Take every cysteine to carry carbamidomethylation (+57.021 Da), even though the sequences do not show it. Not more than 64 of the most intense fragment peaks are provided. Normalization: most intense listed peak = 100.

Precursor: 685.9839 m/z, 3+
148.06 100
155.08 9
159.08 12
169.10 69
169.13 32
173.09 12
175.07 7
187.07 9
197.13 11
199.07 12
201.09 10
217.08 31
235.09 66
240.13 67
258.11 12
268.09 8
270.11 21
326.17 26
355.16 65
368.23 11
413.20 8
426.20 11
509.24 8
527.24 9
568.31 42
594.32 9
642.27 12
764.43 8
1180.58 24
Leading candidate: AEKPAAPVESAEPAADATDSE (90%)
Formula: C85H134N22O37
Calculated monoisotopic mass: 2054.9280 Da
Precursor error: +0.9 ppm
Backbone bonds with an ion: 6 of 20
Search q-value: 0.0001
Precursor neutral mass: 2054.930 Da
Stretches of unproven order: A1-E2, K3-A6, P7-V8, E9-E12, P13-D19
Peak annotations: [(148.06, "y1"), (235.09, "y2"), (201.09, "b2"), (568.31, "b6"), (764.43, "b8"), (1180.58, "b12"), (217.08, "y2-H2O"), (240.13, "b5-H2O++"), (173.09, "a2"), (159.08, "SA internal"), (169.10, "PA internal"), (169.13, "PV-CO internal"), (187.07, "AD internal"), (197.13, "PV internal"), (258.11, "AAD internal"), (326.17, "PVE internal"), (355.16, "PAAD internal"), (368.23, "KPAA internal"), (413.20, "PVES internal"), (426.20, "PAADA internal"), (527.24, "PAADAT internal")]

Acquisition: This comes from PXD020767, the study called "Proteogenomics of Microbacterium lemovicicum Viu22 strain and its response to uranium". Sample source (organism): Microbacterium sp. LEw-1055. Shotgun proteomics of the bacterium Microbacterium lemovicicum Viu22 exposed to 10 µM uranyl nitrate versus an untreated control, sampled at 30 min, 4 h and 24 h. Proteins were identified against a database derived from the strain's complete genome. Proteins separated by SDS-PAGE, bands sliced and digested with trypsin; peptides analysed by nanoLC-MS/MS on a Q Exactive HF with a 180-min gradient. The sample: strain: Viu22. Proteolytic enzyme: trypsin. Spectra were acquired on Q Exactive HF.